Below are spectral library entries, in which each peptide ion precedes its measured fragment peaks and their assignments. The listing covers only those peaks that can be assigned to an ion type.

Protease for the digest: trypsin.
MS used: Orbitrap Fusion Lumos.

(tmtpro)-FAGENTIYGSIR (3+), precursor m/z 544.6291
mz 175.1186 intens 10 y1
mz 221.0913 intens 2 internal-YG
mz 271.1760 intens 4 y2-NH3
mz 290.1126 intens 4 internal-YGS-H2O
mz 305.2136 intens 4 whole tag
mz 308.1233 intens 5 internal-YGS
mz 358.2076 intens 2 y3-NH3
mz 375.2338 intens 3 y3
mz 424.2887 intens 6 a1
mz 432.2552 intens 35 y4
mz 452.2829 intens 23 b1
mz 453.7350 intens 11 y8-NH3^2
mz 523.3192 intens 30 b2
mz 580.3405 intens 29 b3
mz 595.3181 intens 100 y5
mz 681.3881 intens 9 a4
mz 708.4008 intens 20 y6
mz 709.3839 intens 37 b4
mz 795.4315 intens 4 a5
mz 809.4501 intens 4 y7
mz 823.4243 intens 20 b5
mz 896.4764 intens 2 a6
mz 906.4636 intens 13 b6-H2O
mz 924.4754 intens 10 b6
P(correct): 99%